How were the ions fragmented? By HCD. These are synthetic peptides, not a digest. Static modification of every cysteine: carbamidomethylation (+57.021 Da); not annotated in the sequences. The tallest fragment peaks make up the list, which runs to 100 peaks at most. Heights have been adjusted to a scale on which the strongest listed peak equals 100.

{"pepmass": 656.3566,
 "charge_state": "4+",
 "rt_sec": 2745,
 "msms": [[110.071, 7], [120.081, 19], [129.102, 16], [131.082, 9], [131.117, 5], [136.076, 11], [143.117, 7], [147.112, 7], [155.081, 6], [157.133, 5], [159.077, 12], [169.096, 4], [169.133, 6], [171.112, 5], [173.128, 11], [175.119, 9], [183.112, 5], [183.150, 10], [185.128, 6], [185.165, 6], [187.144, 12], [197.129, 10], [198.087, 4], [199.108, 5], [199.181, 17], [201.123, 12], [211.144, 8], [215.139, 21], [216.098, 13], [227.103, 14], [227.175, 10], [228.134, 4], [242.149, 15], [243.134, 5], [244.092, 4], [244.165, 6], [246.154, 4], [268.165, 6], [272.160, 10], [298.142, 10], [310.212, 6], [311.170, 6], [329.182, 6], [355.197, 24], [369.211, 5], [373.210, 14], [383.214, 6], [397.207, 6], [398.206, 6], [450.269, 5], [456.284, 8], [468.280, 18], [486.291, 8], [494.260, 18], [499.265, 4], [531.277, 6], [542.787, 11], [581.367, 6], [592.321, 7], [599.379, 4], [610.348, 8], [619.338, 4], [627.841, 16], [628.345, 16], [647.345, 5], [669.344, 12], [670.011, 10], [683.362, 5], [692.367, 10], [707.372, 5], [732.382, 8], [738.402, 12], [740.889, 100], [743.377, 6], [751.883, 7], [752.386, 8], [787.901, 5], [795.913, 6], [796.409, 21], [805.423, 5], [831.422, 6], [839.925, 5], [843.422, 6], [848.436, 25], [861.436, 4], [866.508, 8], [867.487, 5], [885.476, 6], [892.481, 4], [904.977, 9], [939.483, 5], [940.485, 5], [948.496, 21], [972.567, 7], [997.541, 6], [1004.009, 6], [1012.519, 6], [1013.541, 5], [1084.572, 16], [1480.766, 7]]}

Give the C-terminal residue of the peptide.
It is arginine (R).

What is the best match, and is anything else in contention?
#1 SALTILQSLSQPEAVSMKQNLHAR - very high, 99%

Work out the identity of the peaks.
y13 2+ (740.89) | y15 2+ (848.44) | b4-H2O (355.20) | int. LT (215.14) | y17 2+ (948.50) | y14-NH3 2+ (796.41) | b5-H2O (468.28) | y13 3+ (494.26) | int. IL-CO (199.18) | y9 (1084.57) | y11 2+ 13C (628.35) | y11 2+ (627.84) | int. LQ (242.15) | int. PE (227.10) | b4 (373.21) | int. QS (216.10) | y6 (738.40) | int. LT-CO (187.14) | b2 (159.08) | int. SL (201.12) | int. SL-CO (173.13) | y9 2+ (542.79) | y12 2+ (692.37) | int. IL (227.18) | b3 (272.16) | int. PEA (298.14) | int. LT-H2O (197.13) | a2 (131.08) | y1 (175.12) | y16 2+ (904.98) | y7 (866.51) | y5 (610.35) | y13-NH3 2+ (732.38) | int. TILQ (456.28) | b5 (486.29) | immonium H (110.07) | y10 2+ (592.32) | y13 (1480.77) | int. AV-CO (143.12) | a3 (244.17) | y14-H2O 2+ (795.91) | y8 (997.54) | int. PEAV (397.21) | y18-NH3 2+ (1004.01) | b6-H2O (581.37) | y18 2+ (1012.52) | int. LQS-H2O (311.17) | int. LQS (329.18) | y3 (383.21) | int. AL (185.13) | int. SL-H2O (183.11) | int. AV (171.11) | int. PE-CO (199.11) | y15-NH3 2+ (839.93) | int. AL-CO (157.13) | y17-H2O 2+ (939.48) | y12-H2O 2+ (683.36) | y2 (246.15) | y11-NH3 2+ (619.34) | int. QS-H2O (198.09) | int. NL (228.13) | b6 (599.38) | y8 2+ (499.27)

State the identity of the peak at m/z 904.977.
That peak, m/z 904.977, is y16 2+: the last 16 residues (LSQPEAVSMKQNLHAR), charge 2+.